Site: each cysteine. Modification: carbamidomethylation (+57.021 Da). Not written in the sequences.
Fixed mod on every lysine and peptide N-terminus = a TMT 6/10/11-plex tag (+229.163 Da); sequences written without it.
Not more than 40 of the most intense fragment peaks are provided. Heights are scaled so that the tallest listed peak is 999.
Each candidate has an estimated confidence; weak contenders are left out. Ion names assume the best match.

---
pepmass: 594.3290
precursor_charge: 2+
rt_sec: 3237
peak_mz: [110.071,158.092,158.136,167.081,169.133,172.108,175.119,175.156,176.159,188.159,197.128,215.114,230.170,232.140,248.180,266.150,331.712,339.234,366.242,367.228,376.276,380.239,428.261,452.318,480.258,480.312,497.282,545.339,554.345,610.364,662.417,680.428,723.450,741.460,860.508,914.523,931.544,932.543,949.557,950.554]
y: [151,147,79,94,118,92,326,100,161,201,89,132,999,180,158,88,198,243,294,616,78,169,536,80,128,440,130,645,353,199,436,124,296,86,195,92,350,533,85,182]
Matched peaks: intact tag at 230.170; p-H3PO4++ at 545.339; b1 at 367.228; y4 at 428.261; b2 at 480.312; b4-H3PO4 at 662.417; y1 at 175.119; y7-H3PO4 at 723.450; a1 at 339.234; y6-H3PO4 at 610.364; b4-H3PO4++ at 331.712; y2 at 232.140; b5-H3PO4++ at 380.239; Imm-H at 110.071; y1-NH3 at 158.092; y2-NH3 at 215.114; y5-H3PO4 at 497.282; int. PV-CO at 169.133; int. PV at 197.128; a2 at 452.318
Match: HLLS[+79.9663]PVGR
Confidence: 0.99
Next best: n/a
Formula: C47[13C]4H88N14[15N]O15P; Calculated monoisotopic mass: 1186.6426 Da; Precursor error: +0.7 ppm; From protein: Sphingomyelin phosphodiesterase 4 (SMPD4, Q9NXE4); Position in protein: 789-796; Measured neutral mass: 1186.643 Da; Stretches of unproven order: L3-S4, P5-V6

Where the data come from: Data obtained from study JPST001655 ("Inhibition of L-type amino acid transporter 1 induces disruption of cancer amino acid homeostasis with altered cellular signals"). Species sampled: Homo sapiens. Phosphoproteomics of three human biliary tract cancer cell lines treated briefly with the LAT1 inhibitor JPH203 versus untreated controls. Cells were treated for 15 or 30 minutes to find immediate phosphorylation signaling changes. Sample details: material: biliary tract cancer cells; strain: KKU-100; time: 30 min; extract: Fe(III)-IMAC phosphopeptide enrichment. Enzyme: trypsin. The measurements were made on Q Exactive.